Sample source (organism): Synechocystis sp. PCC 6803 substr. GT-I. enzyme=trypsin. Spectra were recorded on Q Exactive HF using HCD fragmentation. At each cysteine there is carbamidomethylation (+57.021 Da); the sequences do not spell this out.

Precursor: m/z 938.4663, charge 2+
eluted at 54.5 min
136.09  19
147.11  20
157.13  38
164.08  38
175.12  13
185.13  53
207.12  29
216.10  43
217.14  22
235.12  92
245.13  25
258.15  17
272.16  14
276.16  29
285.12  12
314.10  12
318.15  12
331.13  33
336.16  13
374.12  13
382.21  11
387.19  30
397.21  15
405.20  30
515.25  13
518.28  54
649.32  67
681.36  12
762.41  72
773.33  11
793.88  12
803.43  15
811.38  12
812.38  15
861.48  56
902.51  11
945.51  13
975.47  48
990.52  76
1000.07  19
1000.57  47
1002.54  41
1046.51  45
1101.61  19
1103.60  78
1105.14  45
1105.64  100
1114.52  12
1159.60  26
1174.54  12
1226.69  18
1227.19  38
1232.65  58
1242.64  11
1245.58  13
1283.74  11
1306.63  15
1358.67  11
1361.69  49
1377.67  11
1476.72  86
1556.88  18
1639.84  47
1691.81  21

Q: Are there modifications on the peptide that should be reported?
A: No.

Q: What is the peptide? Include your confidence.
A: LASQDEELEVLMLEEK (99%)

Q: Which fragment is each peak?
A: 147.11 y1+, 276.16 y2+, 405.20 y3+, 518.28 y4+, 649.32 y5+, 762.41 y6+, 861.48 y7+, 990.52 y8+, 1103.60 y9+, 1232.65 y10+, 1361.69 y11+, 1476.72 y12+, 1691.81 y14+, 185.13 b2+, 272.16 b3+, 515.25 b5+, 773.33 b7+, 1114.52 b10+, 258.15 y2-H2O+, 387.19 y3-H2O+, 793.88 y13-H2O++, 382.21 b4-H2O+, 157.13 a2+, 216.10 SQ internal, 217.14 LM-CO internal, 245.13 LM internal, 331.13 SQD internal, 374.12 DEE internal